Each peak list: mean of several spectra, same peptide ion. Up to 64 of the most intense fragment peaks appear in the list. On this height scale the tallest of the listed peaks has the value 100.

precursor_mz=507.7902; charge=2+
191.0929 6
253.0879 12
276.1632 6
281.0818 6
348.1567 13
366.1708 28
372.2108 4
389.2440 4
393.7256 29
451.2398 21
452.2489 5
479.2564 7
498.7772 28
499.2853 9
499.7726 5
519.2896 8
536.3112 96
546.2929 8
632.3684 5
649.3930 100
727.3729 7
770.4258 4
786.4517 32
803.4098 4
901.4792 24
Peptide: IDHIFLTR - confident
Modifications: none
Formula: C47H75N13O12
Intensity explained: 90%
Marked peaks: 649.3930 -> y5; 536.3112 -> y4; 786.4517 -> y6; 393.7256 -> y6(2+); 366.1708 -> b3; 498.7772 -> p-18(2+); 901.4792 -> y7; 451.2398 -> y7(2+); 348.1567 -> b3-18; 253.0879 -> DH internal; 499.2853 -> p-18(2+) 13C; 519.2896 -> y4-17; 479.2564 -> b4; 276.1632 -> y2; 632.3684 -> y5-17; 389.2440 -> y3

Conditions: In terms of species, the sample is from Zea mays. Ion dissociation was performed by CID.